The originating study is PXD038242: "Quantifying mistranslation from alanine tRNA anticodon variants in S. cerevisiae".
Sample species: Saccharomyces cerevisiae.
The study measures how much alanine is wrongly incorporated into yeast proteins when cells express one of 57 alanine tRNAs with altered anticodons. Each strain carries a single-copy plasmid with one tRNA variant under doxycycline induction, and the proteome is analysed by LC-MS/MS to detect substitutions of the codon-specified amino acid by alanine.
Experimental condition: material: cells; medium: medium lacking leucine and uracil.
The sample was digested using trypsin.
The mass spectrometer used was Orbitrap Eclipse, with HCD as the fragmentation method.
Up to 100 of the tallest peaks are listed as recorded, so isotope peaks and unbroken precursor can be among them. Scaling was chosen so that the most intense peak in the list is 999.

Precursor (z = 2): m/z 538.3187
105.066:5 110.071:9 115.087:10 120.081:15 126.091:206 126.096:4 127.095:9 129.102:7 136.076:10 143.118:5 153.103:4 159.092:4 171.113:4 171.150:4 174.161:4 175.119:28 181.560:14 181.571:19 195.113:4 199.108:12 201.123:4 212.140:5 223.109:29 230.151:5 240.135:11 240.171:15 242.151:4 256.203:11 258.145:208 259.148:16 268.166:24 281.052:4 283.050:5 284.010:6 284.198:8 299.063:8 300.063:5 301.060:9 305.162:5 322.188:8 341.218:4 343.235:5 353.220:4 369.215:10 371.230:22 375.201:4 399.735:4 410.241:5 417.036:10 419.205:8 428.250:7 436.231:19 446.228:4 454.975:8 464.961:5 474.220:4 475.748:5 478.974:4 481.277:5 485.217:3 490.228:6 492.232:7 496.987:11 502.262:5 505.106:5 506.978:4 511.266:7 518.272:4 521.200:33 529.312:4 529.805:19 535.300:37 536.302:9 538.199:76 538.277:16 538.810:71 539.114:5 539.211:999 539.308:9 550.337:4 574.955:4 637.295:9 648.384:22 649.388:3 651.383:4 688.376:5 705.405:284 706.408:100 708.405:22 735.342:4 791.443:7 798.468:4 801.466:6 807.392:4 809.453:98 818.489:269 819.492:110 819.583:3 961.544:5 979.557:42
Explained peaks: 175.119 [y1 +R]; 322.188 [y2 +F]; 436.231 [y3 +N]; 535.300 [y4 +V]; 648.384 [y5 +L]; 705.405 [y6 +G]; 818.489 [y7 +I]; 258.145 [b2 +SK[Acetyl]]; 371.230 [b3 +I]; 428.250 [b4 +G]; 305.162 [y2-NH3]; 419.205 [y3-NH3]; 518.272 [y4-NH3]; 688.376 [y6-NH3]; 801.466 [y7-NH3]; 240.135 [b2-H2O]; 353.220 [b3-H2O]; 410.241 [b4-H2O]; 369.215 [b7-NH3++]; 230.151 [a2]; 343.235 [a3]; 529.312 [precursor-H2O++]; 529.805 [precursor-NH3++]; 171.113 [IG internal]; 256.203 [K[Acetyl]I-CO internal]; 284.198 [K[Acetyl]I internal]; 341.218 [K[Acetyl]IG internal]; 120.081 [imm. F]; 126.091 [imm. K(ac)-NH3]; 143.118 [imm. K(ac)]; 127.095 [imm. K(ac)-NH3 13C]; 259.148 [b2 13C]; 536.302 [y4 13C]; 649.388 [y5 13C]; 706.408 [y6 13C]; 819.492 [y7 13C]
ID: SK[Acetyl]IGLVNFR (98%)
PTMs: acetylation on K2 | Monoisotopic mass: 1074.6186 Da | Error: +4.0 ppm | Explained intensity: 46% | Protein's organism: Saccharomyces cerevisiae | Precursor neutral mass: 1074.623 Da | Order not shown by the fragments: S1-K2